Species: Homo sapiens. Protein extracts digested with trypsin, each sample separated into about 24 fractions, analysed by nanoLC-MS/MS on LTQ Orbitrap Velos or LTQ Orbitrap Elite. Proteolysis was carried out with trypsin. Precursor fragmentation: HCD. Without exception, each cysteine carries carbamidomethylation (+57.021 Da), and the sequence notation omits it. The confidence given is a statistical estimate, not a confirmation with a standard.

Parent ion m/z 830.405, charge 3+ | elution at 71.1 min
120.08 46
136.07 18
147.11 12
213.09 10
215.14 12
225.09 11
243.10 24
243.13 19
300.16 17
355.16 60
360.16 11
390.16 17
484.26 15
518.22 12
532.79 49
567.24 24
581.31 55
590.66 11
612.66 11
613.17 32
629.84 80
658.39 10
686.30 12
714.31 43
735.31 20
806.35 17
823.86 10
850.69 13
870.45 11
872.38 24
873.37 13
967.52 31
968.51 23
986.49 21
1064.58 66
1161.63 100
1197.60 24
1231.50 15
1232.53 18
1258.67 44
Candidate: [Acetyl]-EAFQPQEPDFPPPPPDLEQLR (confidence 99%)
PTMs: acetylation on the N-terminus | Elemental formula: C114H165N27O36 | Calculated mass: 2488.1911 Da | Explained intensity: 75% | Bond coverage: 10 of 20 | Neutral mass: 2488.193 Da
Ions assigned:
m/z 1161.63: y10
m/z 629.84: y11++
m/z 1064.58: y9
m/z 355.16: internal PQE
m/z 581.31: y10++
m/z 532.79: y9++
m/z 120.08: immonium F
m/z 1258.67: y11
m/z 714.31: internal PQEPDF
m/z 967.52: y8
m/z 567.24: internal PQEPD
m/z 243.10: b2
m/z 872.38: b7
m/z 986.49: y17++
m/z 243.13: internal LE
m/z 390.16: b3
m/z 1231.50: b10
m/z 484.26: y8++
m/z 518.22: b4
m/z 870.45: y7
m/z 225.09: b2-H2O
m/z 360.16: internal PDF
m/z 658.39: y5
m/z 213.09: internal PD